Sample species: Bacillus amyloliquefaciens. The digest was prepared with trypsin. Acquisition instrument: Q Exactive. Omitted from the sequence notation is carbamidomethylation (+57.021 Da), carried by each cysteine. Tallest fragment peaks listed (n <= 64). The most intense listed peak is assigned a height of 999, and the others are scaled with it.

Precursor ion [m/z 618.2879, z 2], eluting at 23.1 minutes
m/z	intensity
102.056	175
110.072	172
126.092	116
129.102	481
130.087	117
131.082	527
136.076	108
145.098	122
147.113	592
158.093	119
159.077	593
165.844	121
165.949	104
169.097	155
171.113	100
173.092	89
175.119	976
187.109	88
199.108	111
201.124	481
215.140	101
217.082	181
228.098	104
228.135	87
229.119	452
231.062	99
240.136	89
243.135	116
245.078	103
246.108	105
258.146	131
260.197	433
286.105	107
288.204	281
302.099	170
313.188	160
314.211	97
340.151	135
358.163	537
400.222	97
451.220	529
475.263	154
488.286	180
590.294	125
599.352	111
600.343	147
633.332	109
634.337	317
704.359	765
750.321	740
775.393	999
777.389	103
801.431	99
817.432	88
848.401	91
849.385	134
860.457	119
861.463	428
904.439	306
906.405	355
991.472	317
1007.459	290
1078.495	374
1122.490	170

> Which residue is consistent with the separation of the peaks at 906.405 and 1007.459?
They sit 101.054 apart, and that matches threonine (T) (residue mass 101.048).

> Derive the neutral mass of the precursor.
Neutral mass = 2 × (m/z − 1.00728) = 1234.561 Da.

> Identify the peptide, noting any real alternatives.
IDTGVCDAQTR [confident]

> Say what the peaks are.
175.119,y1
475.263,y4
590.294,y5
750.321,y6
849.385,y7
906.405,y8
1007.459,y9
1122.490,y10
229.119,b2
158.093,y1-NH3
201.124,a2
240.136,internal-TGV-H2O
258.146,internal-TGV